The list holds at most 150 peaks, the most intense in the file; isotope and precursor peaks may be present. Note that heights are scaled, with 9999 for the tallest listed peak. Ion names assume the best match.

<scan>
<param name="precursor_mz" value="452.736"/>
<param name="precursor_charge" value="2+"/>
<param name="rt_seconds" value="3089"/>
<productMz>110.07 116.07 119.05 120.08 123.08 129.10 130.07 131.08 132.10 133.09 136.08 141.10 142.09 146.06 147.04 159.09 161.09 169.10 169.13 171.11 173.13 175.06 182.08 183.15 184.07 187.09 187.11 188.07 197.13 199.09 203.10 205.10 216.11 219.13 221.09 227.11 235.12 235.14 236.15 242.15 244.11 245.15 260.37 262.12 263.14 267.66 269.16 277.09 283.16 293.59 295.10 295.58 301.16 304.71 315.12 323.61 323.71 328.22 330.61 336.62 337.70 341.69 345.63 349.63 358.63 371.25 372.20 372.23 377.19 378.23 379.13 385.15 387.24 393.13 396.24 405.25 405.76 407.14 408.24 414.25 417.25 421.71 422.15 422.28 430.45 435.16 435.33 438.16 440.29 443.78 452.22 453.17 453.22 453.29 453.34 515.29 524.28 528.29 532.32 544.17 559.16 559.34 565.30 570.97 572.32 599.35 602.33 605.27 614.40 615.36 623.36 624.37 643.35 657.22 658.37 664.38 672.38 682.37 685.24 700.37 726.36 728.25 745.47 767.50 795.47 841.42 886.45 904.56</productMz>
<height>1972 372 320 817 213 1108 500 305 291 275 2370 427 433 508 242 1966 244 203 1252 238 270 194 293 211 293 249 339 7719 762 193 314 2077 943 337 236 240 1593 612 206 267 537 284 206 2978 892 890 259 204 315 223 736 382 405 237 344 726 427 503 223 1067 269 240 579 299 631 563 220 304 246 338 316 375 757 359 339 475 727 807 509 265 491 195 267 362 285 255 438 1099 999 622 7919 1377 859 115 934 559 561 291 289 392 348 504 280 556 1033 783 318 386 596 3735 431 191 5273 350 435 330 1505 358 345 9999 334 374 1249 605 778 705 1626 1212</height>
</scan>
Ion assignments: b8+ at 700.37, b7+ at 643.35, a7+ at 615.36, y2+ at 262.12, y1+ at 205.10, imm. W at 159.09, a8+ at 672.38, b6+ at 572.32, b5+ at 515.29, y2-H2O+ at 244.11, b3+ at 301.16, b8-H2O+ at 682.37, b4+ at 414.25, y1-H2O+ at 187.09, b8-H2O++ at 341.69, y7-NH3++ at 372.20
Hits:
1. GSRLTGAGW [99%]
Elemental formula: C39H61N13O12; Calculated mass: 903.4563 Da; Matched intensity: 30%; Bond coverage: 6 of 8; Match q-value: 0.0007; Neutral mass: 903.457 Da

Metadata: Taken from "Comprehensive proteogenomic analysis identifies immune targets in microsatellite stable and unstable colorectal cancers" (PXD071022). Organism of origin: Homo sapiens. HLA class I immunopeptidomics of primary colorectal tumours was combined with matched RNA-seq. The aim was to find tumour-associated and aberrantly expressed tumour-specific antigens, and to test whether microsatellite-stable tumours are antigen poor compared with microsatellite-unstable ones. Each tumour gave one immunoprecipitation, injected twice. The sample: material: primary tumor tissue (colon); clinical group: colorectal adenocarcinoma; extract: HLA class I peptides (W6/32 immunoprecipitation). There was no protease digestion in this experiment. The spectra were recorded on Orbitrap Ascend.